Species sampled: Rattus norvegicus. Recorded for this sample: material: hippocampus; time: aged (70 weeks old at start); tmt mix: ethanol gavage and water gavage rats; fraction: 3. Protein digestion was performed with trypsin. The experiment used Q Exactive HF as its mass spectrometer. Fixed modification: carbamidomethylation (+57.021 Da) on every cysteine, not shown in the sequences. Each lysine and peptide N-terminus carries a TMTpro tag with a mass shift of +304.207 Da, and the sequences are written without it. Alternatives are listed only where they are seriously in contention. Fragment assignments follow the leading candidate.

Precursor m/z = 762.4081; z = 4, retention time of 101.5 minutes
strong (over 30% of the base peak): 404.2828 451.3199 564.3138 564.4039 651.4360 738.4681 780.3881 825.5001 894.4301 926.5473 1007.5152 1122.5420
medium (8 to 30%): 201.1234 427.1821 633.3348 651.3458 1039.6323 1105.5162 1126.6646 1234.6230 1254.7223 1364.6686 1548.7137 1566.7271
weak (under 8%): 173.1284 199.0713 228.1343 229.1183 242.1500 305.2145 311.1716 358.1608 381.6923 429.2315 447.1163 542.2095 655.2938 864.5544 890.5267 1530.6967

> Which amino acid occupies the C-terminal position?
Lysine, i.e. K.

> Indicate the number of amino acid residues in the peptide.
Number of residues: 22.

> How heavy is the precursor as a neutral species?
3045.603 Da, found by subtracting 1.00728 from the m/z and multiplying the difference by 4.

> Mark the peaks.
451.3199 y1 +K; 564.4039 y2 +L; 651.4360 y3 +S; 738.4681 y4 +S; 825.5001 y5 +S; 926.5473 y6 +T; 1039.6323 y7 +L; 1126.6646 y8 +S; 1254.7223 y9 +Q; 404.2828 b1 +V; 564.3138 b2 +C; 651.3458 b3 +S; 780.3881 b4 +E; 894.4301 b5 +N; 1007.5152 b6 +L; 1122.5420 b7 +D; 1364.6686 b9 +LE; 1566.7271 b11 +DS; 633.3348 b3-H2O; 1105.5162 b7-NH3; 1548.7137 b11-H2O; 173.1284 internal-SL-CO; 201.1234 internal-SL; 228.1343 internal-NL; 229.1183 internal-LD; 242.1500 internal-LQ; 358.1608 internal-DLE; 429.2315 internal-DSLL; 305.2145 tag ion

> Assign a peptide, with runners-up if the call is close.
VCSENLDLEDSLLQSLTSSSLK - firm, 99%

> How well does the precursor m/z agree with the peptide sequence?
Calculated m/z 762.4082 implies an error of -0.1 ppm.